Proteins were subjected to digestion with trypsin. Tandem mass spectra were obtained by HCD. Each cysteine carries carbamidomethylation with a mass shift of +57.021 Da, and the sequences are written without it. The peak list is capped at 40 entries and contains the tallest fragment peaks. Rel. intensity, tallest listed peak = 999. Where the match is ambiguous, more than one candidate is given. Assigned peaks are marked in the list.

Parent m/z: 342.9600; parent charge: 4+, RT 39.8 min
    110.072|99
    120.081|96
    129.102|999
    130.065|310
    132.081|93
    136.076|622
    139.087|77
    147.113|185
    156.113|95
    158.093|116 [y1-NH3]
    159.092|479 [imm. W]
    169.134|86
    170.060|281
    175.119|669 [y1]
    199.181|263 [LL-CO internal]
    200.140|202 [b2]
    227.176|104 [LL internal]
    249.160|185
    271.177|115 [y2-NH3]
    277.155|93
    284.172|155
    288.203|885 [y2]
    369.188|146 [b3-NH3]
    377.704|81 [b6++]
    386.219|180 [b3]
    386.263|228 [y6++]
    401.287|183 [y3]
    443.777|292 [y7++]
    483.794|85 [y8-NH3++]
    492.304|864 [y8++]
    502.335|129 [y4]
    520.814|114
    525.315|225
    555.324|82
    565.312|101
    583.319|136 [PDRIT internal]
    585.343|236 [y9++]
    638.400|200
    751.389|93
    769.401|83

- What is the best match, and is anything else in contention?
  #1 AKWPDRITLLR | 99%

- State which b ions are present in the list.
  b2, b3 and b6.

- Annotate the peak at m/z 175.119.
  That peak, m/z 175.119, is y1: the last residue (R), charge 1+.

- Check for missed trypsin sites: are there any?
  2: after K2 and R6.

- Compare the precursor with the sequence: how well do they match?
  Theoretical m/z 342.9582; mass error +5.2 ppm.